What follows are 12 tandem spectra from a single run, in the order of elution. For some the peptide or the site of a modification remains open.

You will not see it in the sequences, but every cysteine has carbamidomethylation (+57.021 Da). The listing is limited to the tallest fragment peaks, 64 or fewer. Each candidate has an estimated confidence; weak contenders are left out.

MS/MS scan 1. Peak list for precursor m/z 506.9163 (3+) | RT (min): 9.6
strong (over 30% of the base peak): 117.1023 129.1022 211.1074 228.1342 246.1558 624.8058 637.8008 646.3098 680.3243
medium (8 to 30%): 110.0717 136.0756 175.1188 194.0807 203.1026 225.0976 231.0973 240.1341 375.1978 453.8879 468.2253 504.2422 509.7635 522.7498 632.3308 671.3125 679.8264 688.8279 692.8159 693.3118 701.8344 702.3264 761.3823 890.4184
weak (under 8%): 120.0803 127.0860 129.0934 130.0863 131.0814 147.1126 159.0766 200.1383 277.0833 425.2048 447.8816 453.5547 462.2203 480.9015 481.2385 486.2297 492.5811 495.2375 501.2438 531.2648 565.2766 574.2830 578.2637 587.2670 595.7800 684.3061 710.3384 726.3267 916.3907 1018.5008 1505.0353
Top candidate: [Carbamyl]-VQTEKEEKEEAR, 90%
Labelled peaks:
175.1188 → y1
246.1558 → y2
375.1978 → y3
486.2297 → y4-H2O
501.2438 → precursor-NH3^3
504.2422 → y4
509.7635 → y8^2
565.2766 → y9-H2O^2
574.2830 → y9^2
624.8058 → y10^2
632.3308 → y5
679.8264 → y11-H2O^2
680.3243 → y11-NH3^2
688.8279 → y11^2
761.3823 → y6
890.4184 → y7
1018.5008 → y8

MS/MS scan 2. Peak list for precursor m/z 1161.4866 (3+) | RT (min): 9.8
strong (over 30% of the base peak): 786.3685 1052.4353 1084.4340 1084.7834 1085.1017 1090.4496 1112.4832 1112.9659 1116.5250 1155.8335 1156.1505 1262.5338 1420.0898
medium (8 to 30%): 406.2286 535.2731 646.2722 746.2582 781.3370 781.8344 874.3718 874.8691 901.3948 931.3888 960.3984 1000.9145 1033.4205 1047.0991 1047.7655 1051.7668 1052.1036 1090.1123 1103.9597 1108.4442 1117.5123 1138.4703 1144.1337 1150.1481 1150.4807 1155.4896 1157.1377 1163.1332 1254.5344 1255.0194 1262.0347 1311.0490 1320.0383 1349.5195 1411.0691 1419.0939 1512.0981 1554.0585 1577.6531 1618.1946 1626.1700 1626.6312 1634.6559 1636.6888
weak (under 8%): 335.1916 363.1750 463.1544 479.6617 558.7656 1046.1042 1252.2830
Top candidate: TLN[Deamidated]GGSDAQDGNQPQHNGESNEDSKDNHEASTK, 45%; alternatively TLNGGSDAQDGNQPQHN[Deamidated]GESNEDSKDNHEASTK, 25%; alternatively TLNGGSDAQDGNQPQ[Deamidated]HNGESNEDSKDNHEASTK, 10%
Labelled peaks, assuming the first:
335.1916 → y3
363.1750 → int(PQH)
406.2286 → y4
535.2731 → y5
558.7656 → y10^2
646.2722 → b7
781.3370 → y14^2
786.3685 → y7
874.3718 → y16^2
874.8691 → y16^2 13C
901.3948 → y8
931.3888 → y17^2
960.3984 → b10
1051.7668 → y30^3
1052.1036 → y30^3 13C
1052.4353 → y30^3 13C2
1090.1123 → y31^3
1090.4496 → y31^3 13C
1103.9597 → y20-NH3^2
1112.4832 → y20^2
1116.5250 → y10
1155.4896 → precursor-H2O^3
1262.0347 → y23^2
1262.5338 → y23^2 13C
1311.0490 → y24-NH3^2
1419.0939 → y26^2
1626.1700 → y31-NH3^2
1634.6559 → y31^2

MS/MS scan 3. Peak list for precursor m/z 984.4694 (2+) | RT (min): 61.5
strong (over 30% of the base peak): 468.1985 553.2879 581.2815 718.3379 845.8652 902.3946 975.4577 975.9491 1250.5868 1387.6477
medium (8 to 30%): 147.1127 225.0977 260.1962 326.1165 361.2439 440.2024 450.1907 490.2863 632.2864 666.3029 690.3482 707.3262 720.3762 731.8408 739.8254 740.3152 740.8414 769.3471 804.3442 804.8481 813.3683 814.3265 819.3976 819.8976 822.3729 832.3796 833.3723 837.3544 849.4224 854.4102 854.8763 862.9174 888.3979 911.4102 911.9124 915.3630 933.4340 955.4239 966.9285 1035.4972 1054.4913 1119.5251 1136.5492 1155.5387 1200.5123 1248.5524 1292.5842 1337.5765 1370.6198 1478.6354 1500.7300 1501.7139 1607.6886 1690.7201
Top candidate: GWSHIHNTWETEETLK, 99%
Labelled peaks:
147.1127 → y1
225.0977 → int(SH)
260.1962 → y2
361.2439 → y3
440.2024 → a4
450.1907 → b4-H2O
468.1985 → b4
490.2863 → y4
553.2879 → a5
581.2815 → b5
666.3029 → b11-H2O^2
690.3482 → a6
718.3379 → b6
720.3762 → y6
739.8254 → b12^2
804.3442 → b13^2
804.8481 → b13^2 13C
819.3976 → y13^2
819.8976 → y13^2 13C
832.3796 → b7
845.8652 → b14-H2O^2
849.4224 → y7
854.8763 → b14^2
862.9174 → y14^2
911.4102 → b15^2
911.9124 → b15^2 13C
933.4340 → b8
975.4577 → precursor-H2O^2
975.9491 → precursor-NH3^2
1035.4972 → y8
1136.5492 → y9
1248.5524 → b10
1250.5868 → y10
1370.6198 → y11-NH3
1387.6477 → y11
1478.6354 → b12
1500.7300 → y12
1607.6886 → b13
1690.7201 → b14-H2O
Probably mixed in: SKEESAHWVTHTSYCF [z=2] - y2 326.1165, b6 632.2864, b7 769.3471, y7 915.3630, b8 955.4239, b9 1054.4913, b10 1155.5387, y9 1200.5123, y10 1337.5765

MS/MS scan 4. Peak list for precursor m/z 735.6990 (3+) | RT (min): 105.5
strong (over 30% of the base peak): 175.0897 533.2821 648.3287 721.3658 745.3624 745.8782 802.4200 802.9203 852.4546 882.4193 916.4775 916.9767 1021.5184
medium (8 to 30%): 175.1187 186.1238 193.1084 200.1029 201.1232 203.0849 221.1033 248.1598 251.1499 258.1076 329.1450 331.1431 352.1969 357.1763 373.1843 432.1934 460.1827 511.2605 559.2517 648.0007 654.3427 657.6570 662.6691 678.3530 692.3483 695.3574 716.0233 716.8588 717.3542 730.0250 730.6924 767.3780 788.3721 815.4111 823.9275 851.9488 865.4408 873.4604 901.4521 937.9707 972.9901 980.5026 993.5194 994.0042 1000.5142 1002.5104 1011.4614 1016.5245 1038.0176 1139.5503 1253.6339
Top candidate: [Carbamyl]-MAQEVLTHLKEHPDAWTR, 75%; alternatively MAQEVLTHLK[Carbamyl]EHPDAWTR, 20%
Labelled peaks, assuming the first:
175.1187 → y1
329.1450 → int(AQE)
352.1969 → int(LTH)
357.1763 → int(QEV)
373.1843 → y6^2
533.2821 → y4
695.3574 → y11^2
730.0250 → precursor-NH3^3
745.3624 → y6
745.8782 → y12^2
802.4200 → y13^2
802.9203 → y13^2 13C
851.9488 → y14^2
852.4546 → y14^2 13C
882.4193 → y7
916.4775 → y15^2
916.9767 → y15^2 13C
980.5026 → y16^2
1011.4614 → y8
1139.5503 → y9

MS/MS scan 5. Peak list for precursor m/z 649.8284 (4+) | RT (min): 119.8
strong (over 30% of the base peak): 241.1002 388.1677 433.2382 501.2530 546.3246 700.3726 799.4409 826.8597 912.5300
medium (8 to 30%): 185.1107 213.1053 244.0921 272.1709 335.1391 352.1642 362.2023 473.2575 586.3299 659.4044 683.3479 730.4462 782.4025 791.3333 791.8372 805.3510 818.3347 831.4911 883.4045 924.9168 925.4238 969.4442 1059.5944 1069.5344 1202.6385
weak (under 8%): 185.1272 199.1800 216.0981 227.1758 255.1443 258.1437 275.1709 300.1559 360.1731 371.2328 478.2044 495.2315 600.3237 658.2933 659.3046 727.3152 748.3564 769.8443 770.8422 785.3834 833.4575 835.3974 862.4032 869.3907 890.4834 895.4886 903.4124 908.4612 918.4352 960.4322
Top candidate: [Carbamyl]-HGKEYCLGPTHEEAITALIASQK, 99%
Labelled peaks:
258.1437 → y2-NH3
275.1709 → y2
362.2023 → y3
433.2382 → y4
478.2044 → b4-NH3
495.2315 → b4
546.3246 → y5
658.2933 → b5
659.4044 → y6
730.4462 → y7
791.3333 → b13^2
791.8372 → b13^2 13C
818.3347 → b6
826.8597 → b14^2
831.4911 → y8
833.4575 → y16^2
883.4045 → b15^2
924.9168 → b16-H2O^2
925.4238 → b16-NH3^2
960.4322 → b17-H2O^2
969.4442 → b17^2

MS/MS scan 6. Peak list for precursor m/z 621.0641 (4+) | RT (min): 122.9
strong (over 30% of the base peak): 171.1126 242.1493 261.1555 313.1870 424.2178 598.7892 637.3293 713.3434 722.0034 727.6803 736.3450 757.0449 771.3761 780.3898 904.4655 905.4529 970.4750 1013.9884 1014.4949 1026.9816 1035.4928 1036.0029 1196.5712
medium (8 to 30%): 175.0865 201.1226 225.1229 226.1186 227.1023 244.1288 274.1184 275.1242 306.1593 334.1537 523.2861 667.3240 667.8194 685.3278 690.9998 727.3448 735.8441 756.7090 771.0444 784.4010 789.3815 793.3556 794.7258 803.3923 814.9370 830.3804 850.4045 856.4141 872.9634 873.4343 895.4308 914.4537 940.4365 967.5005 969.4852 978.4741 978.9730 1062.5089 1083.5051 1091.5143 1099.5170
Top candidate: [Carbamyl]-VALQAEKLDHHPEWFNVYNK, 99%
Labelled peaks:
244.1288 → y2-NH3
261.1555 → y2
313.1870 → int(ALQ)
424.2178 → y3
523.2861 → y4
598.7892 → y9^2
637.3293 → y5
667.3240 → y10^2
667.8194 → y10^2 13C
735.8441 → y11^2
736.3450 → y11^2 13C
756.7090 → y18^3
757.0449 → y18^3 13C
780.3898 → y19^3
784.4010 → y6
793.3556 → y12^2
970.4750 → y7
978.4741 → y15^2
978.9730 → y15^2 13C
1013.9884 → y16^2
1014.4949 → y16^2 13C
1099.5170 → y8
1196.5712 → y9

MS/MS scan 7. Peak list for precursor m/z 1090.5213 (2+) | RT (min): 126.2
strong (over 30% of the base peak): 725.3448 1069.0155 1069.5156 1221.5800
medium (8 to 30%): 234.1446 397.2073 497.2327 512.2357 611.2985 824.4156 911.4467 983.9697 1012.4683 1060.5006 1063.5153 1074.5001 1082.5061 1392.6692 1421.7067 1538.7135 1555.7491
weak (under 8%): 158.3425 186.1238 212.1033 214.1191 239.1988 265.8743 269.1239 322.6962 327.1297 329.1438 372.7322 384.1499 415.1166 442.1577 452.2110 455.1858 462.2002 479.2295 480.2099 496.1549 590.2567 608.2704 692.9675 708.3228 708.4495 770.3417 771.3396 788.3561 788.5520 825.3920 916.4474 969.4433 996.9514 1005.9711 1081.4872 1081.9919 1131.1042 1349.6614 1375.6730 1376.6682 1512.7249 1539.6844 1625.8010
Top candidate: LGPNDQYK[Carbamyl]FYSVNVDYSK, 95%
Labelled peaks:
186.1238 → int(VN-CO)
212.1033 → int(PN)
214.1191 → int(VN)
234.1446 → y2
269.1239 → int(GPN)
327.1297 → int(PND)
329.1438 → int(NVD)
384.1499 → int(GPND)
397.2073 → y3
455.1858 → int(PNDQ)
479.2295 → b5-H2O
480.2099 → b5-NH3
497.2327 → b5
512.2357 → y4
608.2704 → b6-NH3
611.2985 → y5
708.3228 → y6-NH3
725.3448 → y6
770.3417 → b7-H2O
771.3396 → b7-NH3
788.3561 → b7
824.4156 → y7
911.4467 → y8
996.9514 → y16-NH3^2
1074.5001 → y9
1081.9919 → precursor-NH3^2
1221.5800 → y10
1375.6730 → y11-NH3
1376.6682 → y11-NH3 13C
1392.6692 → y11
1538.7135 → y12-NH3
1555.7491 → y12

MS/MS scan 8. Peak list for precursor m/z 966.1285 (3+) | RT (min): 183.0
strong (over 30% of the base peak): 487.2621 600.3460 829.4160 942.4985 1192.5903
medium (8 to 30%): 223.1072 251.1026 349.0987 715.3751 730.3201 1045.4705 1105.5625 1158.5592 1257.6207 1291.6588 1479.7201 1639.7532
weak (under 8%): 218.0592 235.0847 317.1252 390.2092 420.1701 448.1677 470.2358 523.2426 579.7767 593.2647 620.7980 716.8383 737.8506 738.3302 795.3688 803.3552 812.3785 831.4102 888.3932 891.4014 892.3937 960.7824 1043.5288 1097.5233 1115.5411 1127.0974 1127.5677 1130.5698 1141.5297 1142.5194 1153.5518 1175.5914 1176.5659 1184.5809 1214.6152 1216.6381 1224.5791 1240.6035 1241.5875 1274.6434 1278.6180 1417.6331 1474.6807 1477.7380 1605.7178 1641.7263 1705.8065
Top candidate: SYDQVHSGK[Carbamyl]LVCGMVSYLNDLPSQR, 98%
Labelled peaks:
218.0592 → int(CG)
223.1072 → a2
251.1026 → b2
317.1252 → int(VCG)
349.0987 → int(CGM)
390.2092 → y3
448.1677 → int(VCGM)
470.2358 → y4-NH3
487.2621 → y4
523.2426 → b9^2
579.7767 → b10^2
593.2647 → b5
600.3460 → y5
620.7980 → b11-NH3^2
715.3751 → y6
730.3201 → b6
737.8506 → b13^2
803.3552 → b14^2
812.3785 → y7-NH3
829.4160 → y7
942.4985 → y8
1045.4705 → b9
1105.5625 → y9
1141.5297 → b10-NH3
1158.5592 → b10
1175.5914 → y10-NH3
1192.5903 → y10
1240.6035 → b11-NH3
1257.6207 → b11
1274.6434 → y11-NH3
1291.6588 → y11
1417.6331 → b12
1474.6807 → b13
1479.7201 → y13
1605.7178 → b14
1639.7532 → y14

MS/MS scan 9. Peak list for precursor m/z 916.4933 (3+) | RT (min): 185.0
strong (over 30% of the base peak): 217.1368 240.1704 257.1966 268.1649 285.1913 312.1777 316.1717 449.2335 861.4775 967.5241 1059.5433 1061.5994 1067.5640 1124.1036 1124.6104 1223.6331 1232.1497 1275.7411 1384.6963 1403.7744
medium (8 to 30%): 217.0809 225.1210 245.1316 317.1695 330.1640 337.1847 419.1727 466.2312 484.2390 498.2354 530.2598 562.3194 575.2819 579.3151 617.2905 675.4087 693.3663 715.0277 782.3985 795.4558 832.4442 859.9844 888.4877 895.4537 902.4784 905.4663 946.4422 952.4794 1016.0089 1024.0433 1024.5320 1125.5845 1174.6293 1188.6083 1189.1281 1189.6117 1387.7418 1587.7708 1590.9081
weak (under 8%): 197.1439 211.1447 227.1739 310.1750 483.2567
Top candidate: [Carbamyl]-KLSELSNSQQSVQTLSLWLIHHR, 99%
Labelled peaks:
217.0809 → int(SE)
225.1210 → y3^2
227.1739 → int(LI)
257.1966 → a2
268.1649 → b2-NH3
285.1913 → b2
312.1777 → y2
330.1640 → int(LSE)
449.2335 → y3
483.2567 → b4-H2O
484.2390 → b4-NH3
562.3194 → y4
675.4087 → y5
795.4558 → y13^2
861.4775 → y6
1024.0433 → y17^2
1061.5994 → y8
1067.5640 → y18^2
1124.1036 → y19^2
1124.6104 → y19^2 13C
1188.6083 → y20^2
1223.6331 → y21-NH3^2
1232.1497 → y21^2
1275.7411 → y10
1403.7744 → y11

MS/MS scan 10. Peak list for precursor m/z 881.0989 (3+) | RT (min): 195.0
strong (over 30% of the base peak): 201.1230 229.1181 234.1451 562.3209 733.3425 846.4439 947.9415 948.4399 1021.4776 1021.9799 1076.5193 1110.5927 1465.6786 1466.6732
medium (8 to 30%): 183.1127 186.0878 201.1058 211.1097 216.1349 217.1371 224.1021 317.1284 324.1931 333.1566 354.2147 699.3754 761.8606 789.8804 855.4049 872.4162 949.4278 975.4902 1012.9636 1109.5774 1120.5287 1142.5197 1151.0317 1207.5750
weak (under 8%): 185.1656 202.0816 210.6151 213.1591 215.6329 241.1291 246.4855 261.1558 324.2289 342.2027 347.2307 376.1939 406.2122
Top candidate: EVLSK[Carbamyl]FGQMLGSNMTEFHSQISK, 90%; alternatively [Carbamyl]-EVLSKFGQMLGSNMTEFHSQISK, 10%
Labelled peaks, assuming the first:
185.1656 → int(VL-CO)
186.0878 → int(GQ)
201.1230 → a2
202.0816 → int(SN)
211.1097 → b2-H2O
213.1591 → int(VL)
216.1349 → y2-H2O
229.1181 → b2
234.1451 → y2
317.1284 → int(GQM)
324.1931 → b3-H2O
333.1566 → int(FGQ)
342.2027 → b3
347.2307 → y3
406.2122 → int(SK[Carbamyl]F)
562.3209 → y5
699.3754 → y6
733.3425 → y13^2
789.8804 → y14^2
846.4439 → y7
855.4049 → y15^2
947.9415 → y17^2
948.4399 → y17^2 13C
975.4902 → y8
1012.9636 → y18-NH3^2
1021.4776 → y18^2
1021.9799 → y18^2 13C
1207.5750 → y10
1465.6786 → y13
1466.6732 → y13 13C

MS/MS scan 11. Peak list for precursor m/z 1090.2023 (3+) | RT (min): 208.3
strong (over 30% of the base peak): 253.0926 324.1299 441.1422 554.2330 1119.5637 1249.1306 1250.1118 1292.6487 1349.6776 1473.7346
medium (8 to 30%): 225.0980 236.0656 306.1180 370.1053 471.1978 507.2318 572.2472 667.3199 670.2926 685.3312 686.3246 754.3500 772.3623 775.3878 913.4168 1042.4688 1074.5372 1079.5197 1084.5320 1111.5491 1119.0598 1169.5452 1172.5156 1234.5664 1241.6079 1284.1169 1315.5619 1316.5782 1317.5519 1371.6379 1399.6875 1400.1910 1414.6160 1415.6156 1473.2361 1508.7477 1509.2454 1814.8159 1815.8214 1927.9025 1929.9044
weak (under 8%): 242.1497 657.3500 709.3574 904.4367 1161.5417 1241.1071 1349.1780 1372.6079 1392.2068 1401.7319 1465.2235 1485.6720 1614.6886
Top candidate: DHAFTLSPYPVILSLENHCGLEQQAAMAR, 99%
Labelled peaks:
225.0980 → a2
253.0926 → b2
306.1180 → b3-H2O
324.1299 → b3
471.1978 → b4
554.2330 → b5-H2O
572.2472 → b5
667.3199 → b6-H2O
685.3312 → b6
686.3246 → y12^2
754.3500 → b7-H2O
772.3623 → b7
775.3878 → y7
904.4367 → y8
1074.5372 → y10
1084.5320 → precursor-NH3^3
1119.0598 → y20^2
1119.5637 → y20^2 13C
1234.5664 → y11
1249.1306 → y22^2
1284.1169 → y23-NH3^2
1292.6487 → y23^2
1349.1780 → y24^2
1371.6379 → y12
1399.6875 → y25^2
1400.1910 → y25^2 13C
1473.2361 → y26^2
1473.7346 → y26^2 13C
1485.6720 → y13
1508.7477 → y27^2
1509.2454 → y27^2 13C
1814.8159 → y16
1815.8214 → y16 13C
1927.9025 → y17

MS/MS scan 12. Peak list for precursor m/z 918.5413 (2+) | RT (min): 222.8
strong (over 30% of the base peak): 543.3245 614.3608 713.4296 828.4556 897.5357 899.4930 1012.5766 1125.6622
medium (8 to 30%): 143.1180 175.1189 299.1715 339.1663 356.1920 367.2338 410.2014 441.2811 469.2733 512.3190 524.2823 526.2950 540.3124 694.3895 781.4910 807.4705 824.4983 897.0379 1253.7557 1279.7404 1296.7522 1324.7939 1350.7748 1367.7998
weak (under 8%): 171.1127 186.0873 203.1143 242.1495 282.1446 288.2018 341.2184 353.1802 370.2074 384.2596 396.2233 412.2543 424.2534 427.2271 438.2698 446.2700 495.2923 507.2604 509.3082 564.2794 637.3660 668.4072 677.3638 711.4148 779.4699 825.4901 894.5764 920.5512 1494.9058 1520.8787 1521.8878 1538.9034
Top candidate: GIQGLAK[Carbamyl]LIADVAPSAIR, 99%
Labelled peaks:
143.1180 → a2
171.1127 → b2
175.1189 → y1
186.0873 → int(QG)
242.1495 → int(IQ)
282.1446 → b3-NH3
288.2018 → y2
299.1715 → b3
339.1663 → b4-NH3
356.1920 → b4
370.2074 → int(QGLA)
412.2543 → int(IQGL)
441.2811 → a5
446.2700 → y4
469.2733 → b5
512.3190 → a6
526.2950 → y5-NH3
540.3124 → b6
543.3245 → y5
614.3608 → y6
694.3895 → b7-NH3
711.4148 → b7
713.4296 → y7
807.4705 → b8-NH3
824.4983 → b8
828.4556 → y8
899.4930 → y9
920.5512 → b9-NH3
1012.5766 → y10
1125.6622 → y11
1279.7404 → y12-NH3
1296.7522 → y12
1350.7748 → y13-NH3
1367.7998 → y13
1520.8787 → y15-NH3
1521.8878 → y15-NH3 13C

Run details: Sampled organism(s): Homo sapiens. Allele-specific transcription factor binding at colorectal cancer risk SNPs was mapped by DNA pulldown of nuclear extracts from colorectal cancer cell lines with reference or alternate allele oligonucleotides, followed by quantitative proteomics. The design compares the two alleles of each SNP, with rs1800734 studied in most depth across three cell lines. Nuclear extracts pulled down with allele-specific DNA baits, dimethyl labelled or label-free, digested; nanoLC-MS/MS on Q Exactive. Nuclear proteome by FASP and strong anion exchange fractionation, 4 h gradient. Recorded for this sample: strain: LoVo. The digestion used trypsin. Ions fragmented via HCD.